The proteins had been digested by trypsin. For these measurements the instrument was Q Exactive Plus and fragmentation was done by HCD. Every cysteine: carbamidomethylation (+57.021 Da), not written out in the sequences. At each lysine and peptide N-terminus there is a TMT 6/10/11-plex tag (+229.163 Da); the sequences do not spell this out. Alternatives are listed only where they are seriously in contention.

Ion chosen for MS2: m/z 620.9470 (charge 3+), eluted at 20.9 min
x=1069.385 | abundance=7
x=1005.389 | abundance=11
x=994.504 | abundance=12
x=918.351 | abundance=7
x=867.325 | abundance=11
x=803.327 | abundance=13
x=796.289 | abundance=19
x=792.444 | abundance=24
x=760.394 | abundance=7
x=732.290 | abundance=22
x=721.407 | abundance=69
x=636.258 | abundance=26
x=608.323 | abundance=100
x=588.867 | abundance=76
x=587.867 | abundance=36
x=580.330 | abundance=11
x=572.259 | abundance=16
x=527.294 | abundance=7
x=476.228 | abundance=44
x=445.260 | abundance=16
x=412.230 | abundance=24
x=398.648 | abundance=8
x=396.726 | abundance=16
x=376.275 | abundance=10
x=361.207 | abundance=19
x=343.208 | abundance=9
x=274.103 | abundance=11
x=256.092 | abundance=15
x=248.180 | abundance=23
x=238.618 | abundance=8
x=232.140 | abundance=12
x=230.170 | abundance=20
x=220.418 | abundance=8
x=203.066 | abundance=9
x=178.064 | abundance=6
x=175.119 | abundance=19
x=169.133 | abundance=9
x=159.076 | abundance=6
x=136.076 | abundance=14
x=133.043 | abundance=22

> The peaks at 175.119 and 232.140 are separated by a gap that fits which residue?
The two peaks differ by 57.021; this matches glycine (G), residue mass 57.021.

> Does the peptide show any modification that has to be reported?
Affirmative: oxidation on M13.

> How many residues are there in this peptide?
15 amino acid residues.

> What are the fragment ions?
175.12 (y1) | 232.14 (y2) | 476.23 (y4) | 238.62 (y4++) | 636.26 (y5) | 796.29 (y6) | 398.65 (y6++) | 867.33 (y7) | 1069.39 (y9) | 445.26 (b3) | 608.32 (b4) | 721.41 (b5) | 792.44 (b6) | 994.50 (b8) | 412.23 (y4-CH4SO) | 572.26 (y5-CH4SO) | 732.29 (y6-CH4SO) | 803.33 (y7-CH4SO) | 918.35 (y8-CH4SO) | 1005.39 (y9-CH4SO) | 580.33 (a4) | 159.08 (internal AS) | 203.07 (internal SD) | 256.09 (internal ASD-H2O) | 274.10 (internal ASD) | 133.04 (Imm-C(cam)) | 136.08 (Imm-Y) | 230.17 (cleaved tag)

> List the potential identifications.
AGSYLASDACCPM[Oxidation]GR - 99%

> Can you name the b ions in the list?
b3, b4, b5, b6 and b8.

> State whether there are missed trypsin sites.
No missed cleavages.